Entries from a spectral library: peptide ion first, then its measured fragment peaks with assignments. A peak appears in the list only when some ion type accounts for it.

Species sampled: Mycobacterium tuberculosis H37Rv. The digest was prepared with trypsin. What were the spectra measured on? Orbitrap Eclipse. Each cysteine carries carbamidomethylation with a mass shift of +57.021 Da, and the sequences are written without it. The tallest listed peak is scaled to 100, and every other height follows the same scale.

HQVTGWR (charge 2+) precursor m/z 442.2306
110.071 (100) immonium H
158.093 (8) y1-NH3
159.091 (5) immonium W
175.119 (27) y1
249.099 (10) b2-NH3
253.130 (27) b5-H2O 2+
266.124 (9) b2
418.222 (6) y3
519.267 (16) y4
618.337 (34) y5
728.392 (7) y6-H2O
746.398 (41) y6
Certainty: 99%

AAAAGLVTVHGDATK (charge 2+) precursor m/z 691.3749
115.087 (18) a2
129.102 (10) y1-H2O
143.081 (28) b2
147.113 (7) y1
200.104 (10) internal AAG
214.119 (58) b3
257.163 (8) a4
271.140 (12) internal AAAG
285.158 (9) b4
314.184 (13) a5
319.200 (17) y3
342.179 (17) b5
427.267 (26) a6
455.263 (16) b6
464.252 (12) y9 2+
491.247 (34) y5
549.299 (13) y11 2+
554.340 (9) b7
584.822 (14) y12 2+
585.323 (18) y12 2+ isotope
610.301 (16) y6-H2O
620.340 (17) y13 2+
628.307 (59) y6
637.366 (12) b8-H2O
727.377 (26) y7
828.423 (100) y8
909.475 (10) y9-H2O
927.491 (81) y9
1040.570 (30) y10
1097.599 (88) y11
1168.626 (22) y12
1239.662 (16) y13
Certainty: 99%

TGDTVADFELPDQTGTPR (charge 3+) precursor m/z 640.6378
120.081 (15) immonium F
175.119 (13) y1
272.171 (13) y2
274.102 (8) b3
341.146 (9) internal PDQ
357.140 (7) b4-H2O
427.210 (8) y8-H2O 2+
427.711 (11) y8-NH3 2+
430.242 (21) y4
436.219 (34) y8 2+
456.212 (11) b5-H2O
474.218 (9) b5
531.288 (23) y5
659.349 (30) y6
660.279 (11) b7
774.378 (29) y7
807.355 (8) b8
853.420 (13) y8-H2O
871.429 (100) y8
918.385 (10) b9-H2O
936.400 (12) b9
984.514 (8) y9
Certainty: 99%